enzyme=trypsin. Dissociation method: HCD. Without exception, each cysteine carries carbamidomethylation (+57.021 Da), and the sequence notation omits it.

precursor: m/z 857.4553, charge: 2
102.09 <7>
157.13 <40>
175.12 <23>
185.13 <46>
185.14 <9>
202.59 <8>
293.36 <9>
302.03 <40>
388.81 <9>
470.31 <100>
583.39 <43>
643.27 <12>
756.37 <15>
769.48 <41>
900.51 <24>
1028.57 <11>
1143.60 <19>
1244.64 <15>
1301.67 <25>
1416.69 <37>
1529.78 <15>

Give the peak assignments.
a2 (157.13), y1 (175.12), b2 (185.13), y4 (470.31), y5 (583.39), y6 (769.48), y7 (900.51), y8 (1028.57), y9 (1143.60), y10 (1244.64), y11 (1301.67), y12 (1416.69), y13 (1529.78)

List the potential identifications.
* AILDGTDQMWLPVVR 0.99

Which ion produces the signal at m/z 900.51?
m/z 900.51 is y7: the last 7 residues (MWLPVVR), charge 1+.

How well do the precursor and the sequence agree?
The calculated m/z equals 857.4533; accordingly, the error equals +2.4 ppm.

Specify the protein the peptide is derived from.
Phosphoglycerate mutase 2 (PGAM2, P15259), residues 69 to 83.

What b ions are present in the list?
b2.